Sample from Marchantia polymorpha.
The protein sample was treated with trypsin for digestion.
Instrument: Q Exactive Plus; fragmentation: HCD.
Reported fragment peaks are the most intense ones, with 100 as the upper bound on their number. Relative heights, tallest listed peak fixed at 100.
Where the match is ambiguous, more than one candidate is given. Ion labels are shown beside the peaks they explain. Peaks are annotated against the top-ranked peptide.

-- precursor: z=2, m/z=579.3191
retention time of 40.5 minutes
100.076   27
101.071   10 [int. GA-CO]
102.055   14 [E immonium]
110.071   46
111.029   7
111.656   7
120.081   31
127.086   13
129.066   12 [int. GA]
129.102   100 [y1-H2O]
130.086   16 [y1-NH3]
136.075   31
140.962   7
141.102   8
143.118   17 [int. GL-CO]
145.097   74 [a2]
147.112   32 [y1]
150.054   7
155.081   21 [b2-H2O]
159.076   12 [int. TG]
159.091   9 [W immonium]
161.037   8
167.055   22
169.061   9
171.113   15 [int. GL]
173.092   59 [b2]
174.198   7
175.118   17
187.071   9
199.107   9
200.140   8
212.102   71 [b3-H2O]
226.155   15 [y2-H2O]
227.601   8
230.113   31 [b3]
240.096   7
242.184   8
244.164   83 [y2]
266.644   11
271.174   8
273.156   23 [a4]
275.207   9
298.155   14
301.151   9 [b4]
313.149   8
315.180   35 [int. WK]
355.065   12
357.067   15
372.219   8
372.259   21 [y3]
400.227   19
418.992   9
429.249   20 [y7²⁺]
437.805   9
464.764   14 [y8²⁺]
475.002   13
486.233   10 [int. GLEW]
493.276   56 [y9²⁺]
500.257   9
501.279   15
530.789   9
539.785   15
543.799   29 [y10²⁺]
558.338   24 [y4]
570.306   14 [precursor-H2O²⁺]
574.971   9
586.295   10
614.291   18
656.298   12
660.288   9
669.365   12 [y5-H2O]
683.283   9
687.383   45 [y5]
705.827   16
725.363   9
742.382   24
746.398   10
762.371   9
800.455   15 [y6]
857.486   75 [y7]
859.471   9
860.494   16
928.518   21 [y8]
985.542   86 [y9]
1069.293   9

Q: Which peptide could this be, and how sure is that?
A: {"ATGAGLEWKPK": 0.99}

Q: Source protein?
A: GBF-interacting protein 1 N-terminal domain-containing protein (AXG93_3415s1270, A0A176WEL4), residues 420 to 430.

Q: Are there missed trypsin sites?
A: No missed cleavages.

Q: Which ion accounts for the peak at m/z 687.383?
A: Peak at m/z 687.383, assigned y5: the last 5 residues (EWKPK), charge 1+.

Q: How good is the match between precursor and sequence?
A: The m/z calculates to 579.3193, so the error is -0.4 ppm.